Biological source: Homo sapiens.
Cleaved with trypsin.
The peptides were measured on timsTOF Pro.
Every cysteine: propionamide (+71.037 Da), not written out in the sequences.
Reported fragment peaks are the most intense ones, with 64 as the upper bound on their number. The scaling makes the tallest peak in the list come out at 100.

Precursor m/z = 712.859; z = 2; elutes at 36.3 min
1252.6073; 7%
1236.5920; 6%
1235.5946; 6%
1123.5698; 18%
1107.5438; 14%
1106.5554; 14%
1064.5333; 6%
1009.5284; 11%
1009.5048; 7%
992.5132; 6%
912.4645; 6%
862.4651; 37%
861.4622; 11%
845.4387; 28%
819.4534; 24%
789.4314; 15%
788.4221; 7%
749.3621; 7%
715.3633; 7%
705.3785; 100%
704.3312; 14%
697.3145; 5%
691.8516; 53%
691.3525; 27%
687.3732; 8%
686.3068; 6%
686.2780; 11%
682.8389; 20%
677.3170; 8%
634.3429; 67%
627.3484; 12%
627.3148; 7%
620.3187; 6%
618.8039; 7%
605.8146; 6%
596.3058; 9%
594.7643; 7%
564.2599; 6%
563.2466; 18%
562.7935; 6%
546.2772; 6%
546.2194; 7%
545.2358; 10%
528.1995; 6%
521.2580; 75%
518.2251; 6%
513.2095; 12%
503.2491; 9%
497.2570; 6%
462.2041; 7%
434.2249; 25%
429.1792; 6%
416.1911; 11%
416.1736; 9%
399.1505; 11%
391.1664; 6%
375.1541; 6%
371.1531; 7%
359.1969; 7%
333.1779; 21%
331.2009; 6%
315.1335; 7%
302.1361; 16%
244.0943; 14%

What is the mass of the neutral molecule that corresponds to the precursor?
1423.703 Da, calculated as (m/z − 1.00728) × 2.

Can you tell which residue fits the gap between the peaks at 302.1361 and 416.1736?
A difference of 114.0375 is observed; it matches asparagine (N), residue mass 114.0429.

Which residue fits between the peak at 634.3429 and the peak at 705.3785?
A residue mass of 71.0371, that of alanine (A), matches the observed gap of 71.0356.

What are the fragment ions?
333.1779 y3, 434.2249 y4, 521.2580 y5, 634.3429 y6, 705.3785 y7, 862.4651 y8, 1009.5284 y9, 1123.5698 y10, 1252.6073 y11, 302.1361 b3, 416.1736 b4, 563.2466 b5, 503.2491 y5-H2O, 687.3732 y7-H2O, 845.4387 y8-NH3, 992.5132 y9-NH3, 1106.5554 y10-NH3, 1235.5946 y11-NH3, 399.1505 b4-NH3, 545.2358 b5-H2O, 546.2194 b5-NH3, 704.3312 p-NH3++, 244.0943 internal EN, 375.1541 internal STGE, 1236.5920 y11-NH3 M+1

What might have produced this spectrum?
TAENFR[Deamidated]ALSTGEK, 90%

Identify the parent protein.
Peptidyl-prolyl cis-trans isomerase A-like 4F (PPIAL4F, P0DN26), residues 32 to 44; it is shared, with other genes numbering 6.

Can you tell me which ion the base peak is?
The identity of the m/z 705.3785 peak is y7: the last 7 residues (ALSTGEK), charge 1+.

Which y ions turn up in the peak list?
y3, y4, y5, y6, y7, y8, y9, y10 and y11.